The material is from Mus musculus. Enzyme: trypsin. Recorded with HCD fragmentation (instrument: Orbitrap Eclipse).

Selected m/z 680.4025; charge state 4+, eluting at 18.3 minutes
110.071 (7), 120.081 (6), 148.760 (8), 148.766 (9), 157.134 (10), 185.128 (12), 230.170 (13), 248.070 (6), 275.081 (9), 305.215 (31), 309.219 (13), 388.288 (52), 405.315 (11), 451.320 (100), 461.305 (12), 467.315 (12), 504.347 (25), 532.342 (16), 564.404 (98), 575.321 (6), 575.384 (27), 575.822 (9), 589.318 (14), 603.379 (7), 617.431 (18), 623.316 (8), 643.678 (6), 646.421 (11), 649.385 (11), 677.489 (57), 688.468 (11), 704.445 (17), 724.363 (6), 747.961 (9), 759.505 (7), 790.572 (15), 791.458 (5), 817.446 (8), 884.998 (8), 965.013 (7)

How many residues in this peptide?
The peptide has 16 residues.

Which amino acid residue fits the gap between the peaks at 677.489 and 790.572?
The gap is 113.083, which matches leucine or isoleucine (L/I), residue mass 113.084.

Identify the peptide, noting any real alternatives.
IAK[TMTpro]AASEK[TMTpro]SC[Carbamidomethyl]NC[Carbamidomethyl]LLLK[TMTpro] (prob. 0.99)

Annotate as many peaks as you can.
157.134 = a2, 185.128 = b2, 248.070 = int. SC[Carbamidomethyl], 275.081 = int. C[Carbamidomethyl]N, 305.215 = intact tag, 309.219 = b3²⁺, 451.320 = y1, 504.347 = int. AK[TMTpro], 564.404 = y2, 575.384 = int. AK[TMTpro]A, 617.431 = b3, 643.678 = b12³⁺, 646.421 = int. AK[TMTpro]AA, 649.385 = int. SEK[TMTpro], 677.489 = y3, 688.468 = b4, 704.445 = b8²⁺, 747.961 = b9²⁺, 759.505 = b5, 790.572 = y4, 884.998 = b11²⁺, 965.013 = b12²⁺

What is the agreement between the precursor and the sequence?
We calculate m/z 680.4011, so the error is +2.0 ppm.

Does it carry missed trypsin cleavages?
No cut occurred after K3 and K8, so the count is 2.

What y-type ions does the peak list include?
y1, y2, y3 and y4.

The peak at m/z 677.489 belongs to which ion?
The signal at m/z 677.489 corresponds to y3, namely the last 3 residues (LLK), charge 1+.